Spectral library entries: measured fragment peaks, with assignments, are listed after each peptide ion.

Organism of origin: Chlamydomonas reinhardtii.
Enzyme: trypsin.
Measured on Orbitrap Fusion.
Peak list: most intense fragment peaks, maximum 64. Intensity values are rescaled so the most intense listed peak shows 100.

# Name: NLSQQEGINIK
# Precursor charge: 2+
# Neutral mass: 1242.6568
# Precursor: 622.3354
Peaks
126.473 / 8%;
136.062 / 8%;
147.113 / 12% "y1";
150.785 / 18%;
150.792 / 10%;
150.798 / 10%;
150.810 / 8%;
152.056 / 12%;
155.118 / 11%;
183.113 / 9%;
200.139 / 100% "a2";
228.134 / 24% "b2";
231.782 / 10%;
234.470 / 8%;
238.449 / 8%;
253.166 / 8%;
257.747 / 8%;
264.116 / 8%;
300.638 / 8%;
331.390 / 9%;
347.691 / 8%;
355.533 / 8%;
361.717 / 8%;
374.239 / 17% "y3";
414.828 / 8%;
449.935 / 8%;
455.002 / 8%;
544.343 / 17% "y5";
550.380 / 8%;
568.286 / 8%;
569.830 / 8%;
578.736 / 8%;
590.464 / 8%;
602.226 / 8%;
613.794 / 8%;
630.890 / 8%;
634.346 / 10%;
655.471 / 10%;
662.210 / 9%;
673.389 / 13% "y6";
780.934 / 9%;
784.420 / 11% "y7-NH3";
790.138 / 9%;
801.443 / 21% "y7";
844.272 / 9%;
850.803 / 8%;
872.123 / 8%;
889.395 / 8%;
902.086 / 9%;
907.051 / 8%;
1005.435 / 9%;
1013.458 / 11%;
1016.536 / 60% "y9";
1029.968 / 8%;
1033.242 / 10%;
1115.396 / 9%;
1137.418 / 8%;
1166.275 / 8%;
1179.522 / 8%;
1193.924 / 8%;
1205.568 / 8%;
1216.774 / 8%;
1229.845 / 8%;
1231.647 / 9%
//
Confidence in the match: 0.99

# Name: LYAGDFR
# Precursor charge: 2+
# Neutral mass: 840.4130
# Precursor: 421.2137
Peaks
136.076 / 64% "imm(Y)";
141.102 / 16%;
143.309 / 3%;
149.023 / 9%;
158.092 / 5% "y1-NH3";
169.097 / 22%;
175.119 / 9% "y1";
190.098 / 5%;
199.180 / 4%;
215.085 / 3%;
215.139 / 3%;
232.140 / 19%;
244.092 / 4% "int(AGD)";
249.159 / 64% "a2";
266.706 / 3%;
273.585 / 3%;
277.154 / 11% "b2";
282.181 / 3%;
305.161 / 6% "y2-NH3";
313.477 / 3%;
322.187 / 100% "y2";
324.005 / 3%;
324.075 / 3%;
329.825 / 3%;
345.929 / 3%;
365.719 / 4%;
370.534 / 4%;
372.400 / 3%;
373.107 / 3%;
388.761 / 3%;
399.427 / 3%;
400.168 / 3%;
429.812 / 4%;
432.256 / 4%;
460.252 / 5%;
473.674 / 3%;
492.685 / 4%;
494.235 / 14% "y4";
511.218 / 4%;
532.328 / 4%;
544.430 / 4%;
561.300 / 10%;
565.272 / 89% "y5";
577.962 / 3%;
580.462 / 3%;
594.424 / 4%;
616.994 / 4%;
639.662 / 3%;
644.201 / 4%;
644.739 / 3%;
648.073 / 3%;
674.383 / 29%;
674.906 / 3%;
690.117 / 3%;
692.011 / 3%;
693.228 / 3%;
728.336 / 33% "y6";
740.074 / 3%;
745.421 / 28%;
794.681 / 3%;
798.752 / 4%;
803.522 / 3%;
838.676 / 4%;
850.494 / 3%
//
Confidence in the match: 0.98

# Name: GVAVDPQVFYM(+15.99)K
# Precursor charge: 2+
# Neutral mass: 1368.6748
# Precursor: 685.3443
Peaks
99.448 / 12%;
120.081 / 22% "imm(F)";
129.102 / 94% "a2";
143.118 / 21% "int(VA-CO)";
147.113 / 19% "y1";
157.097 / 54% "b2";
171.112 / 21% "int(VA)";
183.112 / 17%;
185.165 / 13%;
213.086 / 16% "int(DP)";
226.118 / 12% "int(PQ)";
228.134 / 100% "b3";
286.139 / 14% "int(AVD)";
416.319 / 13%;
432.734 / 13%;
540.281 / 15% "y4-CH4SO";
604.277 / 14% "y4";
864.461 / 49% "y7-CH4SO";
928.454 / 54% "y7";
971.529 / 15%;
1043.474 / 14% "y8"
//
Confidence in the match: 0.99

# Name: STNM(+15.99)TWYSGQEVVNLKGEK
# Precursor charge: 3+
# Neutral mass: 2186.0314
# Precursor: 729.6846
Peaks
136.075 / 33% "imm(Y)";
143.081 / 30%;
152.057 / 21%;
201.123 / 24%;
262.085 / 24% "int(NM(+15.99))";
327.102 / 22%;
333.177 / 44% "y3";
354.466 / 21%;
358.729 / 24%;
395.273 / 23%;
450.166 / 25% "b4";
461.272 / 37% "y4";
466.504 / 25%;
546.639 / 20%;
547.304 / 22%;
627.932 / 21%;
644.349 / 66% "y12++";
655.310 / 26%;
660.987 / 32%;
667.324 / 31%;
688.399 / 59% "y6";
691.003 / 21%;
709.672 / 21%;
718.008 / 39%;
718.372 / 27%;
723.680 / 21% "precursor-H2O+++";
724.014 / 77% "precursor-NH3+++";
725.881 / 100% "y13++";
787.466 / 69% "y7";
818.918 / 87% "y14++";
821.547 / 23%;
860.939 / 22%;
862.869 / 21%;
869.444 / 100% "y15++";
886.533 / 34% "y8";
903.916 / 22%;
932.683 / 23%;
942.959 / 24% "y16++";
958.004 / 21%;
988.312 / 21%;
999.984 / 55% "y17++";
1005.639 / 21%;
1015.124 / 20%;
1015.576 / 39% "y9";
1019.117 / 21%;
1042.190 / 21%;
1064.451 / 22%;
1111.913 / 21%;
1138.869 / 21%;
1163.285 / 21%;
1182.864 / 21%;
1205.036 / 20%;
1220.995 / 22%;
1247.150 / 25%;
1253.055 / 21%;
1298.691 / 23%;
1498.892 / 21%;
1527.806 / 21%;
1663.202 / 21%;
1739.805 / 22%;
1793.796 / 23%;
1997.517 / 29%;
1997.661 / 38%;
1999.054 / 22%
//
Confidence in the match: 0.99

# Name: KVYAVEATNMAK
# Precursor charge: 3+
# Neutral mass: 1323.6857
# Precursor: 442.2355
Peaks
102.055 / 17% "imm(E)";
120.081 / 7%;
127.087 / 14%;
129.102 / 39% "y1-H2O";
130.086 / 10% "y1-NH3";
136.076 / 44% "imm(Y)";
147.113 / 19% "y1";
155.081 / 23% "int(AT-H2O)";
155.118 / 13%;
157.097 / 15%;
173.092 / 16% "int(AT)";
175.119 / 8%;
183.149 / 16%;
200.176 / 9% "a2";
204.134 / 9%;
207.112 / 6% "int(YA-CO)";
216.098 / 15% "int(TN)";
218.150 / 27% "y2";
226.118 / 9%;
233.128 / 20%;
235.107 / 13% "int(YA)";
246.091 / 6% "int(NM)";
282.643 / 11% "y5++";
285.155 / 8%;
287.135 / 16% "int(ATN)";
304.129 / 10%;
318.144 / 10%;
334.176 / 10% "int(VYA)";
341.193 / 22%;
347.138 / 9% "int(TNM)";
349.190 / 23% "y3";
354.213 / 9%;
382.208 / 11%;
391.213 / 14%;
391.234 / 11% "b3";
417.249 / 8%;
418.175 / 8% "int(ATNM)";
418.208 / 8%;
433.729 / 13%;
434.276 / 14% "a4";
446.205 / 14% "y4-NH3";
454.277 / 16%;
462.271 / 100% "b4";
463.233 / 31% "y4";
533.344 / 23% "a5";
549.782 / 8%;
556.314 / 6%;
561.339 / 61% "b5";
564.280 / 51% "y5";
585.370 / 6%;
613.812 / 9%;
617.308 / 12% "y6-H2O";
635.318 / 71% "y6";
641.289 / 12%;
684.369 / 22%;
690.381 / 24% "b6";
728.338 / 6%;
728.449 / 14%;
746.350 / 35% "y7-H2O";
763.411 / 15%;
764.360 / 26% "y7";
781.420 / 78%;
944.484 / 7%;
1312.567 / 6%
//
Confidence in the match: 0.99